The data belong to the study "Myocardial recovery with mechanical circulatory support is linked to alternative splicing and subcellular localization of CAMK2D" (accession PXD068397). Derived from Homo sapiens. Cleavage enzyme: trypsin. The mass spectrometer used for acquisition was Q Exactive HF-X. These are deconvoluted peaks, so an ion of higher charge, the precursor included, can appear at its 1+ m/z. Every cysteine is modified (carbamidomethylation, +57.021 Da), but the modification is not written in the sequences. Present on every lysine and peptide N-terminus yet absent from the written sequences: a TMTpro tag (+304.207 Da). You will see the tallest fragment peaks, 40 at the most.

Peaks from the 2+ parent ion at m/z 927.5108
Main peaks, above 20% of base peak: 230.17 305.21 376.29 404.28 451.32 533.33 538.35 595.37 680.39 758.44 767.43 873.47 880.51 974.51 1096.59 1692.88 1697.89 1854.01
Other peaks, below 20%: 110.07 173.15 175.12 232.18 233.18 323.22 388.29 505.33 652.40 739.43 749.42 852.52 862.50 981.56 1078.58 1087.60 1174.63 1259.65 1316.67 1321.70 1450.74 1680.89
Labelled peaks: y1 = 451.32; y2 = 538.35; y3 = 595.37; y4 = 758.44; y5 = 873.47; y6 = 974.51; y7 = 1087.60; y8 = 1174.63; y9 = 1321.70; y10 = 1450.74; b1 = 404.28; b2 = 533.33; b3 = 680.39; b4 = 767.43; b5 = 880.51; b6 = 981.56; b7 = 1096.59; b8 = 1259.65; b9 = 1316.67; b4-H2O = 749.42; b5-H2O = 862.50; b7-H2O = 1078.58; a1 = 376.29; a2 = 505.33; a3 = 652.40; a4 = 739.43; a5 = 852.52; precursor = 1854.01; intact tag = 305.21
Possible sequences: {"VEFSLTDYGSK": 0.99}
Chemical formula: C72[13C]14H134N14[15N]4O26
Monoisotopic mass: 1853.0068 Da
Explained intensity: 77%
Protein match: Collagen alpha-3(VI) chain (COL6A3, P12111)
Position in protein: 2685-2695
Taxon: Homo sapiens
Neutral mass: 1853.007 Da